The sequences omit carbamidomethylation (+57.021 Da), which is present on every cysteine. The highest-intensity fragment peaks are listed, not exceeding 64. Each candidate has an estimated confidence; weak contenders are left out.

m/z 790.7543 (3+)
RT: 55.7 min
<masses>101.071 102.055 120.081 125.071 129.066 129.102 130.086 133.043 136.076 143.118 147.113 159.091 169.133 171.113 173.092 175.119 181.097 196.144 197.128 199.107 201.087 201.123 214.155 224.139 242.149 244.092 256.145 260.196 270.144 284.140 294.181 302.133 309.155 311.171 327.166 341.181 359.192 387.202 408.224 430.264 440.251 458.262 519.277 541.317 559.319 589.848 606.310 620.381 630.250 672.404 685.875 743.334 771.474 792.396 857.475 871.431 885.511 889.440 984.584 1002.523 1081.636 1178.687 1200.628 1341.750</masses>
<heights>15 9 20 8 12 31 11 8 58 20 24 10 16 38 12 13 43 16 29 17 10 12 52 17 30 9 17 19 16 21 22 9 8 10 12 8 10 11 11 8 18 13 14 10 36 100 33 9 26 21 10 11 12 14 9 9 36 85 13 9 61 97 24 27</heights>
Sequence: VASSIVAQTAEIPTLPWSGSDLK
Confidence: 99%
Alternatives: none in contention
Mods: none | Molecular formula: C106H172N26O35 | Calculated mass: 2369.2478 Da | Precursor mass error: -2.9 ppm | Bond coverage: 11 of 22 | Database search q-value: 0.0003 | Order not shown by the fragments: V1-A2, S3-I5, V6-T9, A10-I12, P13-T14, G19-D21
Matched peaks: 147.113 = y1 +K, 260.196 = y2 +L, 519.277 = y5 +GSD, 606.310 = y6 +S, 792.396 = y7 +W, 889.440 = y8 +P, 1002.523 = y9 +L, 1200.628 = y11 +PT, 171.113 = b2 +VA, 458.262 = b5 +SSI, 857.475 = b9, 129.102 = y1-H2O, 130.086 = y1-NH3, 871.431 = y8-H2O, 327.166 = b4-H2O, 440.251 = b5-H2O, 143.118 = a2, 430.264 = a5, 302.133 = int. TAE, 359.192 = int. ASSI, 630.250 = int. PWSGSD, 101.071 = Imm-Q, 102.055 = Imm-E, 159.091 = Imm-W

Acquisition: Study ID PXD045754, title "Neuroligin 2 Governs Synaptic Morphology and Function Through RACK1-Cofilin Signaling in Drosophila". Material from Drosophila melanogaster was analysed. Sample conditions: extract: affinity pull-down. Proteins were cut into peptides with trypsin. Mass spectrometer: Q Exactive. Fragmentation method: HCD.